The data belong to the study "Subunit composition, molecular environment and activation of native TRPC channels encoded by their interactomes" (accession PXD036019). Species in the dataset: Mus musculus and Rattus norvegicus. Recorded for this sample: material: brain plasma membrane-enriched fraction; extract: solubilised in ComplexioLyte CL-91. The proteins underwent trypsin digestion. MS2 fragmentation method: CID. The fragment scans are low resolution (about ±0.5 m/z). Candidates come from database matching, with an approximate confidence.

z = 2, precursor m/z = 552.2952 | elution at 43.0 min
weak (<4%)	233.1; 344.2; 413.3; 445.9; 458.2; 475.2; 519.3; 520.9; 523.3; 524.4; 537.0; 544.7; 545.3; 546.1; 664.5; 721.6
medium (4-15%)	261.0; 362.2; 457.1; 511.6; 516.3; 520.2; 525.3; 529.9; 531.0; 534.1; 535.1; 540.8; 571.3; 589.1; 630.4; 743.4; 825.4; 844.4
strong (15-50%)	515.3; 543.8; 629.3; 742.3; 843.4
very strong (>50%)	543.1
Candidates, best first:
* M[Oxidation]LTINPSK[Formyl]R (confidence 0.80)
* M[Oxidation]LTINPS[Formyl]KR (confidence 0.05)
Precursor neutral mass: 1102.576 Da
Marked peaks (first sequence): 233.1 (a2), 261.0 (b2), 344.2 (b3-18), 362.2 (b3), 475.2 (b4), 515.3 (y4), 516.3 (y4 isotope), 543.1 (precursor-18^2), 571.3 (b5-18), 629.3 (y5), 630.4 (y5 isotope), 742.3 (y6), 743.4 (y6 isotope), 825.4 (y7-18), 843.4 (y7), 844.4 (y7 isotope)